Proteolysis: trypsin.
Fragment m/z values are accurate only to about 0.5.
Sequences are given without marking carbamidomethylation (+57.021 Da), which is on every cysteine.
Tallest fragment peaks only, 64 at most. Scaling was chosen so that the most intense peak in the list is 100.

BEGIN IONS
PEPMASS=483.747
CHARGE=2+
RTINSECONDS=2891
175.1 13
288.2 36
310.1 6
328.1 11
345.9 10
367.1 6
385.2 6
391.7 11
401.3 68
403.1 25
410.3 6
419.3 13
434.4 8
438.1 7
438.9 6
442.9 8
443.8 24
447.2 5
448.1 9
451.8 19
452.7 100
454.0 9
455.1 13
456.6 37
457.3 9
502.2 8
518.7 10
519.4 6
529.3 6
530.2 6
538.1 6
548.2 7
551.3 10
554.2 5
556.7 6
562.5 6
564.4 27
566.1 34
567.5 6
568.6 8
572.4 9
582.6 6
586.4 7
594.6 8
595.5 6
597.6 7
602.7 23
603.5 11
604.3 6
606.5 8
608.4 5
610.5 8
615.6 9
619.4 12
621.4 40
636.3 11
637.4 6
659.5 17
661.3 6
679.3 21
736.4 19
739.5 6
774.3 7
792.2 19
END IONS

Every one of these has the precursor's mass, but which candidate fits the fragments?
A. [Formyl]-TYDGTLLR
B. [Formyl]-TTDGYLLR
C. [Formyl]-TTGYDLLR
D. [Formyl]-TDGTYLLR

B - [Formyl]-TTDGYLLR. Compare the matched b and y ions: 8 for A, 12 for B, 8 for C and 9 for D.

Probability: 85%
Peak annotations: 175.1 = y1, 288.2 = y2, 401.3 = y3, 564.4 = y4, 621.4 = y5, 736.4 = y6, 419.3 = y7^2, 403.1 = b4, 566.1 = b5, 679.3 = b6, 792.2 = b7, 328.1 = b3-H2O, 385.2 = b4-H2O, 548.2 = b5-H2O, 661.3 = b6-H2O, 774.3 = b7-H2O